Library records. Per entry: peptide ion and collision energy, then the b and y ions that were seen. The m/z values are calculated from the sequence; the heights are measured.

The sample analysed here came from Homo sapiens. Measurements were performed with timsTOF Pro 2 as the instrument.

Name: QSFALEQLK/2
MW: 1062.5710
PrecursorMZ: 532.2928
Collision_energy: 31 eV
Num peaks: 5
260.197 77 y2
630.382 65 y5
701.419 61 y6
848.488 48 y7
935.520 100 y8

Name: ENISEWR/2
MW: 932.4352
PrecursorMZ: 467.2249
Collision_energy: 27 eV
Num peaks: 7
357.177 32 b3
361.198 41 y2
444.209 20 b4
490.241 42 y3
577.273 100 y4
690.357 67 y5
804.400 24 y6

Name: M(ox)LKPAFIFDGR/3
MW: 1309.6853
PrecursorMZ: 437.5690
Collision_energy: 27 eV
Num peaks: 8
232.140 64 y2
347.167 37 y3
494.236 94 y4
557.312 50 b5
607.320 27 y5
704.380 100 b6
754.388 19 y6
825.425 24 y7

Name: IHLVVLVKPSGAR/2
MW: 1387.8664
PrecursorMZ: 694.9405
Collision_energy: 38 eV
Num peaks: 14
364.234 68 b3
463.303 84 b4
487.262 100 y5
562.371 63 b5
615.357 78 y6
675.455 41 b6
714.426 72 y7
774.524 96 b7
827.510 57 y8
902.619 38 b8
926.578 100 y9
1025.647 48 y10
1138.731 50 y11
1275.790 50 y12

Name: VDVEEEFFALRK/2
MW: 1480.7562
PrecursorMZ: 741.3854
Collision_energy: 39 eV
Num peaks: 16
303.214 24 y2
314.171 34 b3
416.298 34 y3
443.214 54 b4
487.335 51 y4
572.256 30 b5
634.404 53 y5
701.299 59 b6
781.472 73 y6
848.367 38 b7
910.515 100 y7
1039.557 81 y8
1066.473 58 b9
1168.600 44 y9
1335.658 39 b11
1382.695 62 y11

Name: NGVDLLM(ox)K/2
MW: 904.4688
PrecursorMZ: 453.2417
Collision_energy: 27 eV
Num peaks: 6
271.140 100 b3
294.148 88 y2
520.316 63 y4
635.343 76 y5
734.412 70 y6
791.433 90 y7

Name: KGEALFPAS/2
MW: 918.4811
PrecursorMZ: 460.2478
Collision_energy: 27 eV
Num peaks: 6
315.166 25 b3
421.208 21 y4
534.292 81 y5
646.356 100 b6
743.409 18 b7
814.446 35 b8

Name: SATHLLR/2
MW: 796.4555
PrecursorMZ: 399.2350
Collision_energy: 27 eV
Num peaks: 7
288.203 28 y2
397.183 30 b4
401.287 55 y3
510.267 31 b5
538.346 100 y4
639.394 78 y5
710.431 54 y6